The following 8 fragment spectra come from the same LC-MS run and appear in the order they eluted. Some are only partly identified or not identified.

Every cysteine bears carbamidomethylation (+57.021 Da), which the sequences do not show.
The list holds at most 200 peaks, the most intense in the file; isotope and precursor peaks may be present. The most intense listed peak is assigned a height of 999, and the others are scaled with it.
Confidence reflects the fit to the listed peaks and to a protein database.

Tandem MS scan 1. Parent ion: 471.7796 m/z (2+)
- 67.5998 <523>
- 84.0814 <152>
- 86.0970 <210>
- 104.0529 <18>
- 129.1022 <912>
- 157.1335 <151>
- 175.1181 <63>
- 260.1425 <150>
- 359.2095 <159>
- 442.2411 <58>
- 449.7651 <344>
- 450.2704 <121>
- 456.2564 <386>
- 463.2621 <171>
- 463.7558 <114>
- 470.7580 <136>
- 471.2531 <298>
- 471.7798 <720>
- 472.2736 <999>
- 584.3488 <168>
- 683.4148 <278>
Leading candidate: MKVKPSPR
Confidence in the match: 0.99
Chemical formula: C41H75N13O10S; Calculated monoisotopic mass: 941.5481 Da; Share of listed intensity explained: 37%; Organism: Pseudomonas putida; Precursor neutral mass: 941.545 Da
Annotation:
| m/z | ion |
|---|---|
| 84.0814 | imm. K-NH3 |
| 104.0529 | imm. M |
| 175.1181 | y1 |
| 260.1425 | b2 |
| 359.2095 | b3 |
| 456.2564 | y4 |
| 463.2621 | precursor-NH3²⁺ |
| 471.7798 | precursor²⁺ |
| 584.3488 | b5 |
| 683.4148 | y6 |

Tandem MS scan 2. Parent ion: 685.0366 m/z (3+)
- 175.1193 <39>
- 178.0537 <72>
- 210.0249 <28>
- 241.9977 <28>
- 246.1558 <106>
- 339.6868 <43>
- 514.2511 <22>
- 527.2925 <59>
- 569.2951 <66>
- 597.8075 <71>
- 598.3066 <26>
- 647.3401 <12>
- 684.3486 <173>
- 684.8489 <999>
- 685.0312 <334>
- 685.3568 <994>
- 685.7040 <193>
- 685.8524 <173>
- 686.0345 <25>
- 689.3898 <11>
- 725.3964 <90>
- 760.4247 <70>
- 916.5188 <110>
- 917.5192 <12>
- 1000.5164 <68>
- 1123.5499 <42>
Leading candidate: RLIAETGAGMHGVATATVAAR
Confidence in the match: 0.60
Competing matches: RIIAETGAGMHGVATATVAAR (0.25)
Precursor neutral mass: 2052.088 Da
Annotation under the best match:
| m/z | ion |
|---|---|
| 175.1193 | y1 |
| 246.1558 | y2 |
| 527.2925 | y11²⁺ |
| 569.2951 | b11²⁺ |
| 597.8075 | b12²⁺ |
| 598.3066 | b12²⁺ 13C |
| 647.3401 | b13²⁺ |
| 685.0312 | precursor³⁺ |
| 689.3898 | y7 |
| 760.4247 | y8 |
| 916.5188 | y10 |
| 917.5192 | y10 13C |
| 1000.5164 | b10 |

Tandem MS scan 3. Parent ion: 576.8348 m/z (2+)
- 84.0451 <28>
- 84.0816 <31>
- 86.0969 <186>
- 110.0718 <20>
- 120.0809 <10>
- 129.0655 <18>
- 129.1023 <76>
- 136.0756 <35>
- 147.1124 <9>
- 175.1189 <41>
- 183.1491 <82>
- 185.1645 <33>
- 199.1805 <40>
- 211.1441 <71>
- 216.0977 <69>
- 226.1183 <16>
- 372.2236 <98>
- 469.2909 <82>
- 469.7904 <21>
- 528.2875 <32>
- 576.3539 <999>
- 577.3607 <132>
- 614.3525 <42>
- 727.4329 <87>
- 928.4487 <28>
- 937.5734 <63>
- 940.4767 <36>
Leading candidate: TNPLILEPQK
Confidence in the match: 0.99
Chemical formula: C52H89N13O16; Calculated monoisotopic mass: 1151.6550 Da; Share of listed intensity explained: 40%; Organism: Pseudomonas putida; Precursor neutral mass: 1151.655 Da
Annotation:
| m/z | ion |
|---|---|
| 84.0451 | imm. E-H2O |
| 84.0816 | imm. K-NH3 |
| 86.0969 | imm. L/I |
| 129.1023 | y1-H2O |
| 147.1124 | y1 |
| 183.1491 | internal PL-CO |
| 211.1441 | internal PL |
| 216.0977 | b2 |
| 226.1183 | internal PQ |
| 372.2236 | y3 |
| 469.2909 | y8²⁺ |
| 469.7904 | y8²⁺ 13C |
| 614.3525 | y5 |
| 727.4329 | y6 |
| 937.5734 | y8 |

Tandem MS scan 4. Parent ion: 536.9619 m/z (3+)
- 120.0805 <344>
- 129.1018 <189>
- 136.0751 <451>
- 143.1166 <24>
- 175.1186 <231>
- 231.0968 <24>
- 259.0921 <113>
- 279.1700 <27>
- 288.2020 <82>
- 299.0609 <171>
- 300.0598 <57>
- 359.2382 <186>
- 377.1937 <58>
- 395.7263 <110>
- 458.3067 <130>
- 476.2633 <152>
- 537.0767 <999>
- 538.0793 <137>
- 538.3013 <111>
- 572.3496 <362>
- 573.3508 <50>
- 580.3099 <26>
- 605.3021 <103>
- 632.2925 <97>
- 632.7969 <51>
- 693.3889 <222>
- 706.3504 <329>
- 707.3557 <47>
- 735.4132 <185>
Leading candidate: LLHSELPITEVAMR
Confidence in the match: 0.99
Chemical formula: C71H121N19O21S; Calculated monoisotopic mass: 1607.8705 Da; Share of listed intensity explained: 25%; Organism: Pseudomonas putida; Precursor neutral mass: 1607.864 Da
Annotation:
| m/z | ion |
|---|---|
| 175.1186 | y1 |
| 377.1937 | y3 |
| 395.7263 | b7²⁺ |
| 476.2633 | y4 |
| 580.3099 | b5 |
| 605.3021 | y5 |
| 693.3889 | b6 |
| 706.3504 | y6 |
| 707.3557 | y6 13C |

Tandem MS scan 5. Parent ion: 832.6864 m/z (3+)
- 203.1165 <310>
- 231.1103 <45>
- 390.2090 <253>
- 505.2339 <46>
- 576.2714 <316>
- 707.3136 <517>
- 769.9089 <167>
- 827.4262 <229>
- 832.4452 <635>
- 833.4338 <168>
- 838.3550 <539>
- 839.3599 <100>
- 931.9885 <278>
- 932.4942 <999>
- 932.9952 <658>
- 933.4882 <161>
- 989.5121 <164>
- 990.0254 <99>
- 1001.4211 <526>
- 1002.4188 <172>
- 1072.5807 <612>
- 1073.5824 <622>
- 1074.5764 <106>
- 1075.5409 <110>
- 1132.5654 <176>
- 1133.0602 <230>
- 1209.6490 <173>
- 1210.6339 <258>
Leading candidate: EGKEVEQESFNSMYMMADSGAR
Confidence in the match: 0.90
Chemical formula: C102H158N28O39S3; Calculated monoisotopic mass: 2495.0403 Da; Share of listed intensity explained: 28%; Organism: Pseudomonas putida; Precursor neutral mass: 2495.037 Da
Annotation:
| m/z | ion |
|---|---|
| 390.2090 | y4 |
| 505.2339 | y5 |
| 576.2714 | y6 |
| 707.3136 | y7 |
| 838.3550 | y8 |
| 839.3599 | y8 13C |
| 1001.4211 | y9 |
| 1002.4188 | y9 13C |

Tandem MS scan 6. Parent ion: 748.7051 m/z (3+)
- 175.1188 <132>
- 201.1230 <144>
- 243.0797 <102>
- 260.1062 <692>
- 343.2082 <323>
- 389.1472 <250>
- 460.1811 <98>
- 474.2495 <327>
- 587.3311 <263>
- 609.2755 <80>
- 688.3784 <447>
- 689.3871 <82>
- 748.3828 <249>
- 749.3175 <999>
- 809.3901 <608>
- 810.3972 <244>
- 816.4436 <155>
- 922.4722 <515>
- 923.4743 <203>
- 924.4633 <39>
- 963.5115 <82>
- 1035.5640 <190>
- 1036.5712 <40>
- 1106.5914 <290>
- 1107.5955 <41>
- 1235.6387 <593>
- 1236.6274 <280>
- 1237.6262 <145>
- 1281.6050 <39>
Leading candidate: EVDGEKYLAFEFQTLMPAR
Confidence in the match: 0.90
Chemical formula: C102H154N24O31S; Calculated monoisotopic mass: 2243.0933 Da; Share of listed intensity explained: 33%; Organism: Pseudomonas putida; Precursor neutral mass: 2243.093 Da
Annotation:
| m/z | ion |
|---|---|
| 175.1188 | y1 |
| 201.1230 | a2 |
| 343.2082 | y3 |
| 474.2495 | y4 |
| 587.3311 | y5 |
| 688.3784 | y6 |
| 689.3871 | y6 13C |
| 816.4436 | y7 |
| 922.4722 | y15²⁺ |
| 963.5115 | y8 |
| 1281.6050 | b11 |

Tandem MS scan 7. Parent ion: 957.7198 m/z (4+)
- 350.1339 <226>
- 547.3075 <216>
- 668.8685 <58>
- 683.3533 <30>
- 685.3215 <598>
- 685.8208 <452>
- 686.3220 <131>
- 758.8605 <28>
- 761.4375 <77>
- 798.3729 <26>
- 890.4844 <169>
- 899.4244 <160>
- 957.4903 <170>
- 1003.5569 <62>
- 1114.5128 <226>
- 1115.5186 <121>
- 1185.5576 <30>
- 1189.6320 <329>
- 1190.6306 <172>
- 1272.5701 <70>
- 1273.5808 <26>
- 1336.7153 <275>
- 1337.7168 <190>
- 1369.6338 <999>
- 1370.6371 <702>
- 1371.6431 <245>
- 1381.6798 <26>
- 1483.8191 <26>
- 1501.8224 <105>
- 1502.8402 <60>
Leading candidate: AYDVSFSLGDGLRPGSIADANDAAQFGELETLGELTK
Confidence in the match: 0.60
Precursor neutral mass: 3826.850 Da
Annotation:
| m/z | ion |
|---|---|
| 350.1339 | b3 |
| 547.3075 | y5 |
| 761.4375 | y7 |
| 890.4844 | y8 |
| 1003.5569 | y9 |
| 1189.6320 | y11 |
| 1190.6306 | y11 13C |
| 1336.7153 | y12 |
| 1337.7168 | y12 13C |
| 1381.6798 | b13 |

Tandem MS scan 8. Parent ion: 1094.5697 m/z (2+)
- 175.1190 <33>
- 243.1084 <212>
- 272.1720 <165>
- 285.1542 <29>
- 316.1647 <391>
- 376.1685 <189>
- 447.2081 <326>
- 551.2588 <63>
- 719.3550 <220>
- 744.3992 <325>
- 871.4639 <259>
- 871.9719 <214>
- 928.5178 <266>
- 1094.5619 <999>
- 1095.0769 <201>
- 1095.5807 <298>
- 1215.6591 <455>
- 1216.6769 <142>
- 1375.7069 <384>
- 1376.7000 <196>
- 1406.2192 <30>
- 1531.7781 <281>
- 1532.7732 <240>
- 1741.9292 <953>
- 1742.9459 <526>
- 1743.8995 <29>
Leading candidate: MPFAPLGVCPEFGSSLLLPR
Confidence in the match: 0.90
Chemical formula: C101H158N24O26S2; Calculated monoisotopic mass: 2187.1221 Da; Share of listed intensity explained: 76%; Organism: Pseudomonas putida; Precursor neutral mass: 2187.125 Da
Annotation:
| m/z | ion |
|---|---|
| 175.1190 | y1 |
| 272.1720 | y2 |
| 316.1647 | internal PFA |
| 376.1685 | b3 |
| 447.2081 | b4 |
| 871.4639 | y16²⁺ |
| 871.9719 | y16²⁺ 13C |
| 1094.5619 | precursor²⁺ |
| 1215.6591 | y11 |
| 1375.7069 | y12 |
| 1376.7000 | y12 13C |
| 1531.7781 | y14 |
| 1532.7732 | y14 13C |
| 1741.9292 | y16 |
| 1742.9459 | y16 13C |

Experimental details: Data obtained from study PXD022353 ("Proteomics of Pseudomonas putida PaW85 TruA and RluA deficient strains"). Origin (species): Pseudomonas putida KT2440. Conditions of this sample: strain: PaW85 (KT2440 isogenic); material: whole cells; genotype: rluA deletion; medium: M9 glucose + casamino acids; time: mid-log phase. Digestion of the proteins employed trypsin. The data come from LTQ Orbitrap XL.